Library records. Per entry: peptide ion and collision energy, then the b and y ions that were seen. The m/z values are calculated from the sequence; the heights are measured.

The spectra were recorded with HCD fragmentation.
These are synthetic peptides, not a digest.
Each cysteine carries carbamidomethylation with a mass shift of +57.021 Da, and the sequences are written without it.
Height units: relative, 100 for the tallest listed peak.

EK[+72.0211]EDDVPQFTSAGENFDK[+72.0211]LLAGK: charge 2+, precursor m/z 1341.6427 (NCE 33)
147.113	31	y1
204.134	45	y2
275.171	59	y3
330.166	100	b2
388.255	49	y4
459.209	21	b3
501.340	53	y5
689.262	37	b5
701.456	33	y6
788.331	25	b6
816.483	20	y7
963.551	31	y8
1077.594	28	y9
1263.658	60	y11
1334.695	26	y12
1421.727	32	y13
1669.843	17	y15
1894.954	36	y17

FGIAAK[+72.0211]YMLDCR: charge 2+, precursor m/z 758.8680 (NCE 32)
175.119	36	y1
205.097	73	b2
318.181	100	b3
389.218	38	b4
412.221	2	b7^2+
460.255	18	b5
564.762	2	y8^2+
656.823	1	y10^2+
660.372	7	b6
823.435	6	b7
954.475	6	b8
1057.480	2	y7
1067.559	5	b9
1128.518	4	y8
1369.660	2	y11

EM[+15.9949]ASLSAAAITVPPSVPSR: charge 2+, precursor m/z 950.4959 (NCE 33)
175.119	42	y1
277.085	10	b2
348.122	4	b3
359.204	14	y3
435.154	8	b4
739.410	100	y7
838.478	9	y8
939.526	22	y9
1052.610	15	y10
1123.647	14	y11
1194.684	14	y12
1265.721	6	y13
1352.753	13	y14